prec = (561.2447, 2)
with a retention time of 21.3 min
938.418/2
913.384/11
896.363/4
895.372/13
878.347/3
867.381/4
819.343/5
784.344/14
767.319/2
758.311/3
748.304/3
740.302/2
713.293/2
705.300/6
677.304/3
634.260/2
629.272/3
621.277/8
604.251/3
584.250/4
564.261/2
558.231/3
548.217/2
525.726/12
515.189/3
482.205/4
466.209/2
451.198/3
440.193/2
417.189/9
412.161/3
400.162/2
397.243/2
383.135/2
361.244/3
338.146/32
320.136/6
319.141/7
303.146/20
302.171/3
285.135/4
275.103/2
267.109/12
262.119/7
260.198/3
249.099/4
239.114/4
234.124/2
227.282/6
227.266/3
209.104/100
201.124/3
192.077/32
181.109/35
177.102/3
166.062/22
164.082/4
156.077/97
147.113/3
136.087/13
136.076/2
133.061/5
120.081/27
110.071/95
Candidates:
- AHEYGFNFH (0.99)
Modified residues: none
Intensity explained: 79%
Measured neutral mass: 1120.475 Da
Specificity: one end was not made by the enzyme
Stretches of unproven order: none
Assignments: b2 (209.104) | y1 (156.077) | imm H (110.071) | a2 (181.109) | b3 (338.146) | imm F (120.081) | y2 (303.146) | y6 (784.344) | y7-18 (895.372) | y8^2 (525.726) | HE internal (267.109) | y7 (913.384) | y3 (417.189) | y5 (621.277) | FN internal (262.119) | GFN internal (319.141) | b3-18 (320.136) | b6 (705.300) | b7 (819.343) | HE-28 internal (239.114) | YGFN internal (482.205) | y7-17 (896.363) | y2-18 (285.135) | HE-18 internal (249.099) | a6 (677.304) | b5 (558.231) | y5-17 (604.251) | imm Y (136.076) | FN-28 internal (234.124) | y6-17 (767.319) | y3-17 (400.162) | y4 (564.261) | GFNF internal (466.209)

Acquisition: Protease used: trypsin. Precursors were fragmented using HCD.